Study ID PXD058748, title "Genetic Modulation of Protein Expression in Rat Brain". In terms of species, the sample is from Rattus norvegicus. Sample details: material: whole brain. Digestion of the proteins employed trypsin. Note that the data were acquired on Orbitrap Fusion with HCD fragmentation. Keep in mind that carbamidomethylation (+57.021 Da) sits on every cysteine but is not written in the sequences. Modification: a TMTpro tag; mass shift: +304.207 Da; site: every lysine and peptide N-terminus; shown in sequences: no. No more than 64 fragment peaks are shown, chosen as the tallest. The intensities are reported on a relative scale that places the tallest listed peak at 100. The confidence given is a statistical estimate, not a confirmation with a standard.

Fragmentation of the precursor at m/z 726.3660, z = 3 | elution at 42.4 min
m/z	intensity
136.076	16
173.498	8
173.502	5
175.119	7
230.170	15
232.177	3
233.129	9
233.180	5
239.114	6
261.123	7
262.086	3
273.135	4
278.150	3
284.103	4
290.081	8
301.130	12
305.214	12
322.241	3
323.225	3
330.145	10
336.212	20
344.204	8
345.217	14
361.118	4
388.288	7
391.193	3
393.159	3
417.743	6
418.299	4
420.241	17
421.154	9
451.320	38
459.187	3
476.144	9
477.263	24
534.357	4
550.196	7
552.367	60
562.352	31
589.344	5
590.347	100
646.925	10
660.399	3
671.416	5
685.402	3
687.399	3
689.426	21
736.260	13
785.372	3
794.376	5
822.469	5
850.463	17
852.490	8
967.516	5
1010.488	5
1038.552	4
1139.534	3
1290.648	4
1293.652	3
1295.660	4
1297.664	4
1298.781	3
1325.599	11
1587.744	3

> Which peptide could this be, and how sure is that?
{"DGLPYCEADYHTK": 0.99}

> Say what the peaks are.
imm(Y) (136.076) | int(PY-CO) (233.129) | int(HT) (239.114) | int(PY) (261.123) | int(CE-CO) (262.086) | int(YH-CO) (273.135) | int(CE) (290.081) | int(YH) (301.130) | whole tag (305.214) | y3-H2O++ (336.212) | y3++ (345.217) | int(CEA) (361.118) | y4-H2O++ (417.743) | b1+ (420.241) | int(PYC) (421.154) | y1+ (451.320) | int(CEAD) (476.144) | b2+ (477.263) | y2-H2O+ (534.357) | int(PYCE) (550.196) | y2+ (552.367) | a3+ (562.352) | b3+ (590.347) | y3-H2O+ (671.416) | b4+ (687.399) | y3+ (689.426) | int(PYCEAD) (736.260) | y10-H2O++ (785.372) | y10++ (794.376) | a5+ (822.469) | b5+ (850.463) | y4+ (852.490) | y5+ (967.516) | b6+ (1010.488) | y6+ (1038.552) | b7+ (1139.534) | b9+ (1325.599) | y10+ (1587.744)